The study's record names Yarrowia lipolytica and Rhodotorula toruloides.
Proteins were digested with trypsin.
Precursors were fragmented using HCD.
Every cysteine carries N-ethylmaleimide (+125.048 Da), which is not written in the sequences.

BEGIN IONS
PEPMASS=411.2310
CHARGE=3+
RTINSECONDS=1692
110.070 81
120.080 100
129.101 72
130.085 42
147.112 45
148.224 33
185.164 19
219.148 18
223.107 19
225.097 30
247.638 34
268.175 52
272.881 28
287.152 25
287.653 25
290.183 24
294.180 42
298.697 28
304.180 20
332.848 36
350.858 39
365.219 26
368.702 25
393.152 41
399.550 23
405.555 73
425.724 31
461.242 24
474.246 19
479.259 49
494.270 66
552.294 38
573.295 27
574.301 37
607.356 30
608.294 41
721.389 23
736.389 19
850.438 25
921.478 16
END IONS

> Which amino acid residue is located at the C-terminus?
Residue: lysine (K).

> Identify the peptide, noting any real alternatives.
KRPELENAFK
Confidence in the match: almost certain, 99%

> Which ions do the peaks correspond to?
F immonium (120.08) | y1-H2O (129.10) | y1-NH3 (130.09) | y1 (147.11) | b4-NH3²⁺ (247.64) | b2-NH3 (268.18) | y2 (294.18) | b5-NH3²⁺ (304.18) | y3 (365.22) | b6-NH3²⁺ (368.70) | precursor-NH3³⁺ (405.56) | y7²⁺ (425.72) | b8-NH3²⁺ (461.24) | y8²⁺ (474.25) | y4 (479.26) | b4-NH3 (494.27) | y9²⁺ (552.29) | b5-NH3 (607.36) | y5 (608.29) | y6 (721.39) | b6-NH3 (736.39) | y7 (850.44) | b8-NH3 (921.48)

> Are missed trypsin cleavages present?
1, after K1.

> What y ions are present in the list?
y1, y2, y3, y4, y5, y6, y7, y8 and y9.